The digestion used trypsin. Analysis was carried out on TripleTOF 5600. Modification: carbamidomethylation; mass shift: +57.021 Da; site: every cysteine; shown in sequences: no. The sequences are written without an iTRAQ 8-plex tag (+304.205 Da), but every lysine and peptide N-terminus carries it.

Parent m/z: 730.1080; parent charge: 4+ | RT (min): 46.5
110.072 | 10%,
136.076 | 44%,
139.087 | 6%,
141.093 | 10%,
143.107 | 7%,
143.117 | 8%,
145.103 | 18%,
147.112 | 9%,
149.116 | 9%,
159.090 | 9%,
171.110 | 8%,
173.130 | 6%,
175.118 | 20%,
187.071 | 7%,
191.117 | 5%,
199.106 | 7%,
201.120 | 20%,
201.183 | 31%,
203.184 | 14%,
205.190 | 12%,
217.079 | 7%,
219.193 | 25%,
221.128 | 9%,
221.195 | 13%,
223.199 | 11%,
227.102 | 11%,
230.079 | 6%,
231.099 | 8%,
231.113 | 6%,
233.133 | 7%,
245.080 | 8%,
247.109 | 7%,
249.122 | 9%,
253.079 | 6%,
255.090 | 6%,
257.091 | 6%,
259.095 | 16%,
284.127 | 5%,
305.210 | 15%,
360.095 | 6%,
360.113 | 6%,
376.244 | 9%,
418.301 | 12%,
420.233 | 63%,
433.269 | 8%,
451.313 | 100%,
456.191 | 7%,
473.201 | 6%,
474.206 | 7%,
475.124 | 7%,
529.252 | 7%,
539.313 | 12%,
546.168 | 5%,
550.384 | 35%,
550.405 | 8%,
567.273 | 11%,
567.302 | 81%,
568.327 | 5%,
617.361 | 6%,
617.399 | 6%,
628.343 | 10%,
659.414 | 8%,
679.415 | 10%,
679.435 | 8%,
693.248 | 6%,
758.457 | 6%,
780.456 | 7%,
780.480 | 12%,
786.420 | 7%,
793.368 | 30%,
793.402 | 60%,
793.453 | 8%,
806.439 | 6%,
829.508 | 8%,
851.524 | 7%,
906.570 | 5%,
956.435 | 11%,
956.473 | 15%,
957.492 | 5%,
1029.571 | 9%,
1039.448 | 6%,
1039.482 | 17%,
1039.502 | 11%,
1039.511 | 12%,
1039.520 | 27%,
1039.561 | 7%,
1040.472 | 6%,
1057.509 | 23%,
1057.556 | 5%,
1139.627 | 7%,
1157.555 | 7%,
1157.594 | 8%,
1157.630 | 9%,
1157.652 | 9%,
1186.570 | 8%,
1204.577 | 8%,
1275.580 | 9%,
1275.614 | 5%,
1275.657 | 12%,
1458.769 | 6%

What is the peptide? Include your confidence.
* DFPEYTFAVADEDDFATEVK: 0.99

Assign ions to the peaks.
136.076 → immonium Y
305.210 → whole tag
420.233 → b1
451.313 → y1
539.313 → a2
550.384 → y2
567.302 → b2
679.435 → y3
780.480 → y4
793.402 → b4
851.524 → y5
956.473 → b5
1039.502 → b6-H2O
1057.509 → b6
1186.570 → b7-H2O
1204.577 → b7
1275.614 → b8